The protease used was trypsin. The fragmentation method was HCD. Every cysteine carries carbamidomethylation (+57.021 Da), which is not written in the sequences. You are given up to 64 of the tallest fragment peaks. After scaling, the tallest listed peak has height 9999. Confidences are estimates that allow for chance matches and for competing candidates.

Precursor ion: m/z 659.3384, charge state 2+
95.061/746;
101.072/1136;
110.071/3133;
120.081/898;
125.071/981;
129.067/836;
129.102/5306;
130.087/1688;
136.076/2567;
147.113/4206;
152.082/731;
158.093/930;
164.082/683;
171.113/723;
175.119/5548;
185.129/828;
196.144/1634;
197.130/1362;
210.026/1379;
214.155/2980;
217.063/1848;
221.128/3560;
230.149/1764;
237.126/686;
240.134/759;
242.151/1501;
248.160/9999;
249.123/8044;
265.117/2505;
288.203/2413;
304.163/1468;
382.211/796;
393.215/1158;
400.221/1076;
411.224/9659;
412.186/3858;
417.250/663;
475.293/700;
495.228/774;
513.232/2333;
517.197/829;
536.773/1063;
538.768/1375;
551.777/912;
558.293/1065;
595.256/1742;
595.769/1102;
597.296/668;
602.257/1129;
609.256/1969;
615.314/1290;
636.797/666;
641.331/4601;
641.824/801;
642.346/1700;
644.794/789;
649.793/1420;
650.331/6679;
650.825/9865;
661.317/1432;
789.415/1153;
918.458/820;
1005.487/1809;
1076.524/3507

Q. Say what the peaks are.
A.
175.119	y1 +R
661.317	y5
789.415	y6 +K
918.458	y7 +E
1005.487	y8 +S
1076.524	y9 +A
538.768	y9 2+
242.151	b2 +QI
400.221	b4 +AS
158.093	y1-NH3
382.211	b4-H2O
101.072	a1
214.155	a2
650.331	precursor-H2O 2+
650.825	precursor-NH3 2+

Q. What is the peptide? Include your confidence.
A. {"QIASEKEEIDR": "99%"}

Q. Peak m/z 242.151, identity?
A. The peak at m/z 242.151 is b2: the first 2 residues (QI), charge 1+.

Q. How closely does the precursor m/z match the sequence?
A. A theoretical m/z of 659.3359 puts the error at +3.8 ppm.

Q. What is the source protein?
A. RalA-binding protein 1 (Ralbp1, Q62172), residues 506 to 516.

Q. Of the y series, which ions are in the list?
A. y1, y5, y6, y7, y8 and y9.